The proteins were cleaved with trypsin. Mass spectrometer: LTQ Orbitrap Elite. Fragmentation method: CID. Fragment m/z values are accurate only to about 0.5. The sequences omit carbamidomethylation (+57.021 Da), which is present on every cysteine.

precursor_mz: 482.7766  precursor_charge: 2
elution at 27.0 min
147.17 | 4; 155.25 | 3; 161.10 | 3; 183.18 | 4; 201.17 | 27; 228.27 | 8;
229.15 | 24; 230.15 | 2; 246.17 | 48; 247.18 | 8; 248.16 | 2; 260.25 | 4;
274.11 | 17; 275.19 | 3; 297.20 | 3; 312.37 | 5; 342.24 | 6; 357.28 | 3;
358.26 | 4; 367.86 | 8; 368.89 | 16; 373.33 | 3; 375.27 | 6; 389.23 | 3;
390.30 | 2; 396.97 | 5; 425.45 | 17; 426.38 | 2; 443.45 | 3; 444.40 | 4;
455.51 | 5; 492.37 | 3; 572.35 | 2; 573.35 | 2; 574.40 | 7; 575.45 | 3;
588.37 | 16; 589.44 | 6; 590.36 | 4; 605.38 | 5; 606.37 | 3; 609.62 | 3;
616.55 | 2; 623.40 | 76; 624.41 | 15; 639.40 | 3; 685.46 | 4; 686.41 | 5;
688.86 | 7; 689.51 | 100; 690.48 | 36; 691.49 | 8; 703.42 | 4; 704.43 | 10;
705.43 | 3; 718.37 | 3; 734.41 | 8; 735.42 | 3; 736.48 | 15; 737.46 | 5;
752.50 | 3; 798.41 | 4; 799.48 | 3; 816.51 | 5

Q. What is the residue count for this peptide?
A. The peptide has 8 residues.

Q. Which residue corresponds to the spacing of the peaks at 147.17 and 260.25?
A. Gap: 113.08 | Match: leucine or isoleucine (L/I) | Residue mass: 113.08

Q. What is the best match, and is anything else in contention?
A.
1. DLLPEHLK, 98%

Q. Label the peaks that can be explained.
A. 147.17 -> y1, 260.25 -> y2, 623.40 -> y5, 736.48 -> y6, 368.89 -> y6++, 425.45 -> y7++, 229.15 -> b2, 342.24 -> b3, 605.38 -> y5-H2O, 718.37 -> y6-H2O, 201.17 -> a2, 624.41 -> y5 13C, 737.46 -> y6 13C